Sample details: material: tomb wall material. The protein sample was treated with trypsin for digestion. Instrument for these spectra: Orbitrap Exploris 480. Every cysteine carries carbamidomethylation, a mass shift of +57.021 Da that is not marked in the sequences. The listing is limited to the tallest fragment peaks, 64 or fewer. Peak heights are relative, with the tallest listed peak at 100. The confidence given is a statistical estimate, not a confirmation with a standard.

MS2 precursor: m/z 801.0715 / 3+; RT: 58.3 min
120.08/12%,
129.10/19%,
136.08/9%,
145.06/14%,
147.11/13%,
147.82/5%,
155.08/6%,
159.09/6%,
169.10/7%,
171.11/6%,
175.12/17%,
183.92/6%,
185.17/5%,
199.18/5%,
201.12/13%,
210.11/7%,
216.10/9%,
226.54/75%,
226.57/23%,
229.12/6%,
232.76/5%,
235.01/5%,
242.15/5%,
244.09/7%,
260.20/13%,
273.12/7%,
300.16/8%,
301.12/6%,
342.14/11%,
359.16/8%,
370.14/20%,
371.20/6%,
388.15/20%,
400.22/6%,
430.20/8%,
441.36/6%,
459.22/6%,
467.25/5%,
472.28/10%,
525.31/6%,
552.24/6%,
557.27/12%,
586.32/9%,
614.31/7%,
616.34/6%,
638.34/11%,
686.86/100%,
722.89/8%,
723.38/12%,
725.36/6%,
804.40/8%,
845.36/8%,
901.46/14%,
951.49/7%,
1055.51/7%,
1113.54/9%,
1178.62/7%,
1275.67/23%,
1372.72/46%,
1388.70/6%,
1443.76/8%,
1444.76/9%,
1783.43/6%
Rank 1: SGAGDVTAADIAPPAGVEVHNPDLK, probability 99%
Molecular formula: C103H165N29O37 | Calculated monoisotopic mass: 2400.1921 Da | Precursor mass error: +0.2 ppm | Explained intensity: 55% | Cleavages seen: 15 of 24 | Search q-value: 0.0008 | Order not shown by the fragments: S1-G2, V6-D10, A15-V17, E18-V19, P22-D23
Fragment assignments:
120.08/12% unknown,
129.10/19% y1-H2O+,
136.08/9% unknown,
145.06/14% b2+,
147.11/13% y1+,
147.82/5% unknown,
155.08/6% unknown,
159.09/6% unknown,
169.10/7% int AP,
171.11/6% unknown,
175.12/17% unknown,
183.92/6% unknown,
185.17/5% unknown,
199.18/5% unknown,
201.12/13% int VT,
210.11/7% unknown,
216.10/9% b3+,
226.54/75% unknown,
226.57/23% unknown,
229.12/6% int DI,
232.76/5% unknown,
235.01/5% unknown,
242.15/5% unknown,
244.09/7% int AGD,
260.20/13% y2+,
273.12/7% b4+,
300.16/8% int ADI,
301.12/6% int GAGD,
342.14/11% unknown,
359.16/8% int TAAD,
370.14/20% b5-H2O+,
371.20/6% unknown,
388.15/20% b5+,
400.22/6% unknown,
430.20/8% unknown,
441.36/6% unknown,
459.22/6% unknown,
467.25/5% unknown,
472.28/10% y4+,
525.31/6% unknown,
552.24/6% unknown,
557.27/12% unknown,
586.32/9% y5+,
614.31/7% unknown,
616.34/6% unknown,
638.34/11% y12++,
686.86/100% y13++,
722.89/8% unknown,
723.38/12% y6+,
725.36/6% unknown,
804.40/8% unknown,
845.36/8% b10+,
901.46/14% unknown,
951.49/7% y8+,
1055.51/7% unknown,
1113.54/9% unknown,
1178.62/7% y11+,
1275.67/23% y12+,
1372.72/46% y13+,
1388.70/6% unknown,
1443.76/8% y14+,
1444.76/9% y14+ isotope,
1783.43/6% unknown